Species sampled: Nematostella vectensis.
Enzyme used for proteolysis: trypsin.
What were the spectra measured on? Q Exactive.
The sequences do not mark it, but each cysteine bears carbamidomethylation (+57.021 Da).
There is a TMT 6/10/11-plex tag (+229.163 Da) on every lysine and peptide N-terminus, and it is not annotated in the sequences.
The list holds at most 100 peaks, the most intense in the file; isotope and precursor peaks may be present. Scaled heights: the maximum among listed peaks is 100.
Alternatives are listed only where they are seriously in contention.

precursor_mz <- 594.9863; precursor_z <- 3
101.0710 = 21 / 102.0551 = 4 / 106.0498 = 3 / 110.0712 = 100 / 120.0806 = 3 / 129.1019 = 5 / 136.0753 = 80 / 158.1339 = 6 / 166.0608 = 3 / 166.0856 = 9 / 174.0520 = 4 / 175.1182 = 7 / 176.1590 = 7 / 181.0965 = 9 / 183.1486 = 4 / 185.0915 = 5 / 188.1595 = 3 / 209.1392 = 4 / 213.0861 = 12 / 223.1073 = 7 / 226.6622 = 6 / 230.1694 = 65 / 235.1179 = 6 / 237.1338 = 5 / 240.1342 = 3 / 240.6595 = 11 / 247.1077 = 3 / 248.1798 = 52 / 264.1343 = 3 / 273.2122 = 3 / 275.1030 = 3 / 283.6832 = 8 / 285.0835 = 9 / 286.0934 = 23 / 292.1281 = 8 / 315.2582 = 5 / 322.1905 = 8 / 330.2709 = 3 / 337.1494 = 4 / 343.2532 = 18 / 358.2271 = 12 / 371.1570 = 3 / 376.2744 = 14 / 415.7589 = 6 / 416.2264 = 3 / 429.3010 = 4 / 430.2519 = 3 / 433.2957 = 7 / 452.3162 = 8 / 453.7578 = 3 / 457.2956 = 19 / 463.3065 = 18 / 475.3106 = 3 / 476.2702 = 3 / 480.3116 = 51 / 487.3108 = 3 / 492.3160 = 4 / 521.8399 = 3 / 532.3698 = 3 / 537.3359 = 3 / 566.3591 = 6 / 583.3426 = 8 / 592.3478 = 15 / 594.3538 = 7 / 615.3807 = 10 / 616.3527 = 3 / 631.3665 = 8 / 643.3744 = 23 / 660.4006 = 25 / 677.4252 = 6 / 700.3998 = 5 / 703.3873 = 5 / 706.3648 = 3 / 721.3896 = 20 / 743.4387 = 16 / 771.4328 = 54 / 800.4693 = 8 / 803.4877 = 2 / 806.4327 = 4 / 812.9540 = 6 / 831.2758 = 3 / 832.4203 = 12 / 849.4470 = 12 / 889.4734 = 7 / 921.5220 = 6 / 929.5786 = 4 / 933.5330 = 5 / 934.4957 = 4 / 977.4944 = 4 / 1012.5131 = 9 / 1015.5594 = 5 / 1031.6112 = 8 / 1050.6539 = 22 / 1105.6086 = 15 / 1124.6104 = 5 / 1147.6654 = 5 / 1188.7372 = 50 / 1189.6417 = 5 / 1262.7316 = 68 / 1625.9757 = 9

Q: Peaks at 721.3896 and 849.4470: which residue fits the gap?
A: The residue matching the gap of 128.0574 is glutamine (Q), residue mass 128.0586.

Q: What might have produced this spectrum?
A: LHYQYQEEKS
Match probability: 99%

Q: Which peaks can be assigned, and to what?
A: 106.0498 = y1, 463.3065 = y2, 592.3478 = y3, 721.3896 = y4, 849.4470 = y5, 1012.5131 = y6, 343.2532 = b1, 480.3116 = b2, 240.6595 = b2++, 643.3744 = b3, 322.1905 = b3++, 771.4328 = b4, 934.4957 = b5, 703.3873 = y4-H2O, 832.4203 = y5-NH3, 416.2264 = y5-H2O++, 315.2582 = a1, 452.3162 = a2, 615.3807 = a3, 743.4387 = a4, 616.3527 = internal EEK, 101.0710 = immonium Q, 102.0551 = immonium E, 110.0712 = immonium H, 136.0753 = immonium Y, 230.1694 = cleaved tag